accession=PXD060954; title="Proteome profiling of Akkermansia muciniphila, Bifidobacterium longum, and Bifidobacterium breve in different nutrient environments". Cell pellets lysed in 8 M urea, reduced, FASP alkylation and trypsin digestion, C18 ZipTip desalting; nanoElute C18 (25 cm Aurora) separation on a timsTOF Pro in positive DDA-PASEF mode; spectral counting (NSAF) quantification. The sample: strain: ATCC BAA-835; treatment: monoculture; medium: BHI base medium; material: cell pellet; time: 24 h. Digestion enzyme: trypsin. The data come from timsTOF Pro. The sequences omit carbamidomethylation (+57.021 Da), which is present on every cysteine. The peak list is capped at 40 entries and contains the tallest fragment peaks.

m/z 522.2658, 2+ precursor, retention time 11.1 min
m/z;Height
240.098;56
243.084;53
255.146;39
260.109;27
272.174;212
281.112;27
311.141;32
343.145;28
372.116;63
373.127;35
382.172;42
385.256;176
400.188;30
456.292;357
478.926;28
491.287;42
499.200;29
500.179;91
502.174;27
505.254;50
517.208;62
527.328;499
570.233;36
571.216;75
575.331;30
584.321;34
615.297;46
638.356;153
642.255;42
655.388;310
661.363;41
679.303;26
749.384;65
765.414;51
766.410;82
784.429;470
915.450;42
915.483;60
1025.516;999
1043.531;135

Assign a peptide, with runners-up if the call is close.
QMEQAALPR [0.99]

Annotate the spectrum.
243.08 b2-NH3
255.15 y2-NH3
260.11 b2
272.17 y2
385.26 y3
456.29 y4
499.20 b4-H2O
500.18 b4-NH3
517.21 b4
527.33 y5
570.23 b5-H2O
571.22 b5-NH3
638.36 y6-NH3
642.26 b6-NH3
655.39 y6
766.41 y7-H2O
784.43 y7
915.48 y8
1043.53 prec

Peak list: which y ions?
y2, y3, y4, y5, y6, y7 and y8.

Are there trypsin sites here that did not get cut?
Missed cleavages: none.